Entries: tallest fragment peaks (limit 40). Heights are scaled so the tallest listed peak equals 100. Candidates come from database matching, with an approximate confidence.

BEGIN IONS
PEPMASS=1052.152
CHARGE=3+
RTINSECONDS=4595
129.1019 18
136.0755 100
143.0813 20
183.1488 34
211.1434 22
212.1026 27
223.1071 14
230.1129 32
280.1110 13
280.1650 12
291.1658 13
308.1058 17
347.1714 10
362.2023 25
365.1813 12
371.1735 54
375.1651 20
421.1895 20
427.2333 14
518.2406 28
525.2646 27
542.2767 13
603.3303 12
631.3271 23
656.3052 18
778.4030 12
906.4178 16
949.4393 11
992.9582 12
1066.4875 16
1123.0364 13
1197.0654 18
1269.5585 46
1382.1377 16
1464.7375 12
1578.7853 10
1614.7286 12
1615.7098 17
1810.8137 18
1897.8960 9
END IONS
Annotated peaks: y3 +GSK at 291.1658, y4 +A at 362.2023, y5 +Y at 525.2646, y6 +M at 656.3052, y11 at 1269.5585, y14 +GC[Carbamidomethyl]K at 1614.7286, y16 +PV at 1810.8137, y17 +S at 1897.8960, y17^2 at 949.4393, y18^2 +S at 992.9582, y19^2 +F at 1066.4875, y20^2 +I at 1123.0364, b1 +[Carbamyl]-V at 143.0813, b2 +S at 230.1129, y1-H2O at 129.1019, b2-H2O at 212.1026, b3-H2O at 375.1651, a3 at 365.1813, internal-PL-CO at 183.1488, internal-PL at 211.1434, internal-C[Carbamidomethyl]F-CO at 280.1110, internal-C[Carbamidomethyl]F at 308.1058, internal-PLC[Carbamidomethyl] at 371.1735, internal-LC[Carbamidomethyl]F at 421.1895, internal-PLC[Carbamidomethyl]F at 518.2406, internal-PVGC[Carbamidomethyl]K at 542.2767, internal-PLC[Carbamidomethyl]FI at 631.3271, imm(Y) at 136.0755
Best hit: [Carbamyl]-VSYPLC[Carbamidomethyl]FIFSSPVGC[Carbamidomethyl]KPEQQMMYAGSK
How sure: secure, 99%
Modifications: carbamylation on the N-terminus, carbamidomethylation on C6 and carbamidomethylation on C15; Monoisotopic mass: 3153.4432 Da; Bond coverage: 13 of 26; Residues the ladder does not order: Y3-F7, P12-V13, G14-K16, P17-M21, G25-K27

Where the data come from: Sample: Homo sapiens. Sample conditions: clinical group: histologically normal; time: adult; material: monocytes; extract: basic reversed-phase peptide fractionation; method: basic reversed-phase fractionation, LTQ Orbitrap Elite; fraction: 06. Digestion was done with trypsin. Fragmented by HCD.